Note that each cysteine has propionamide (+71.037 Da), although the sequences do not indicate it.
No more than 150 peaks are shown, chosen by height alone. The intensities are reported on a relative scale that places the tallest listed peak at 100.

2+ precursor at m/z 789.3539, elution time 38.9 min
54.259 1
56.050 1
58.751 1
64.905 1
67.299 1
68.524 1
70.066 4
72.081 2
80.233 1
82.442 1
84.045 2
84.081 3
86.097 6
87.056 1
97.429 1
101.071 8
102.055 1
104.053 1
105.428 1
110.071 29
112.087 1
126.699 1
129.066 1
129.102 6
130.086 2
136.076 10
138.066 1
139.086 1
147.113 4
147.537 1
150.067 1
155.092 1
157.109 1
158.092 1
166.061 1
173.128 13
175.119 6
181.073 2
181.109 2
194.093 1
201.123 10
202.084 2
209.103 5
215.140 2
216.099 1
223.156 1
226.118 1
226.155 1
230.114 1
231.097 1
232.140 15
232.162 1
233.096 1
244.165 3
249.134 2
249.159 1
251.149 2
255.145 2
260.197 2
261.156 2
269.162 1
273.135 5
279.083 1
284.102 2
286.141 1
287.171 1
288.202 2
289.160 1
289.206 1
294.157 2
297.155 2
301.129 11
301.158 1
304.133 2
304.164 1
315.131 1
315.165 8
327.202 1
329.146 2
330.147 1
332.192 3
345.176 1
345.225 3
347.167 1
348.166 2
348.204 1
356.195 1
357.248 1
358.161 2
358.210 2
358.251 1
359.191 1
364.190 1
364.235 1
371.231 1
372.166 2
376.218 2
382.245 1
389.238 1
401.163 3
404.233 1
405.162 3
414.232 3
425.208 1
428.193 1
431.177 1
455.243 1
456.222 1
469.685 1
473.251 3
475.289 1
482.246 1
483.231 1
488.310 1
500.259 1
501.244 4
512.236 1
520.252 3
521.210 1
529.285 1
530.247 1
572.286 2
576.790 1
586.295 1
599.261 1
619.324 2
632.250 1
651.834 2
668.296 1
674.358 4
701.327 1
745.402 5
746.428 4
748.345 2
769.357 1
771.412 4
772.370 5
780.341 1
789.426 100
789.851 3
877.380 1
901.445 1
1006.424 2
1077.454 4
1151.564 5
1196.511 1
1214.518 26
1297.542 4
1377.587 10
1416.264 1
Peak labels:
m/z 175.12: y_1+
m/z 232.14: y_2+
m/z 347.17: y_3+
m/z 521.21: y_4+
m/z 748.35: y_6+
m/z 877.38: y_7+
m/z 1006.42: y_8+
m/z 1077.45: y_9+
m/z 1214.52: y_10+
m/z 1377.59: y_11+
m/z 201.12: b_2+
m/z 364.19: b_3+
m/z 501.24: b_4+
m/z 572.29: b_5+
m/z 701.33: b_6+
m/z 157.11: y_1-H2O+
m/z 158.09: y_1-NH3+
m/z 632.25: y_5-NH3+
m/z 1196.51: y_10-H2O+
m/z 483.23: b_4-H2O+
m/z 456.22: b_8-H2O++
m/z 520.25: b_9-H2O++
m/z 173.13: a_2+
m/z 473.25: a_4+
m/z 780.34: prec-H2O++
m/z 181.11: int HA-CO
m/z 209.10: int HA
m/z 273.14: int YH-CO
m/z 301.13: int YH
m/z 358.16: int EEV
m/z 372.17: int YHA
m/z 72.08: V immonium
m/z 84.05: E-H2O immonium
m/z 101.07: Q immonium
m/z 102.06: E immonium
m/z 110.07: H immonium
m/z 112.09: R-NH3 immonium
m/z 136.08: Y immonium
Match: TVYHAEEVQCDGR [very strong, 99%]
Formula: C65H100N20O24S
Intensity explained: 42%
Source protein: Cysteine and glycine-rich protein 2 (CSRP2, Q16527)
Taxon: Homo sapiens
Order taken from the database: T1-V2, V8-Q9

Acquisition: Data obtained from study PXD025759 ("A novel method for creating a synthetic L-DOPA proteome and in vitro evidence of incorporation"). Taxon: Homo sapiens. Proof-of-concept study creating L-DOPA-containing peptides by enzymatic tyrosinase conversion of a whole-proteome digest, to support detection of L-DOPA misincorporation into proteins. A pooled digest of untreated SH-SY5Y neuroblastoma cells was analysed unconverted and after tyrosinase conversion at three enzyme-to-peptide ratios. Digestion of the proteins employed trypsin. Run on Q Exactive.